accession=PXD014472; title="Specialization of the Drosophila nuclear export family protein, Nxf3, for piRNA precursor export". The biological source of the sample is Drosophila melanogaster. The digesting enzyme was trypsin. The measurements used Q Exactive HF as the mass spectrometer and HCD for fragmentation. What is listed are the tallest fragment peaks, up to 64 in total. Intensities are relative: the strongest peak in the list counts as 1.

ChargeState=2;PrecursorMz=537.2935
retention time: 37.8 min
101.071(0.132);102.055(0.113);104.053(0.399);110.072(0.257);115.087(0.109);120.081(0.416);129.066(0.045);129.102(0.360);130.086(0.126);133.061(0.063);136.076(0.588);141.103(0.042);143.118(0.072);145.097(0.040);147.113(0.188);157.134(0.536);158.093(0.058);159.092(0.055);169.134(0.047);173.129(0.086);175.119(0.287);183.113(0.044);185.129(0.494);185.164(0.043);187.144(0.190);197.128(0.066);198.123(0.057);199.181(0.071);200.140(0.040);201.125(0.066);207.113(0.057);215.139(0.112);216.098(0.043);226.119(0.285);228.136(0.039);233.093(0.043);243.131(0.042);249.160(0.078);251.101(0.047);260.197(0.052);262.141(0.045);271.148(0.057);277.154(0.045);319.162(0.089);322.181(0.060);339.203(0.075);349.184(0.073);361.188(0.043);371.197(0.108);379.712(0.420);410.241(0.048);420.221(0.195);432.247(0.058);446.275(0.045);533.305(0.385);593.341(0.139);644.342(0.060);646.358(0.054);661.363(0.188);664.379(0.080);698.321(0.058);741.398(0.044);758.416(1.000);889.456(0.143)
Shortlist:
1. ALMPQLASSR	confident
Modifications: none; Molecular formula: C45H80N14O14S; Theoretical neutral mass: 1072.5699 Da; Intensity explained: 53%; Cleavages seen: 7 of 9; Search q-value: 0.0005; Observed mass: 1072.572 Da
Fragment matches:
Q immonium: 101.07
M immonium: 104.05
a2: 157.13
y1-17: 158.09
y1: 175.12
b2: 185.13
internal PQ-28: 198.12
internal PQ: 226.12
y6-18^2+: 322.18
internal PQL: 339.20
y3: 349.18
y7-17^2+: 371.20
y7^2+: 379.71
internal PQLA: 410.24
y4: 420.22
y5: 533.31
y6-17: 644.34
y6: 661.36
y7: 758.42
y8: 889.46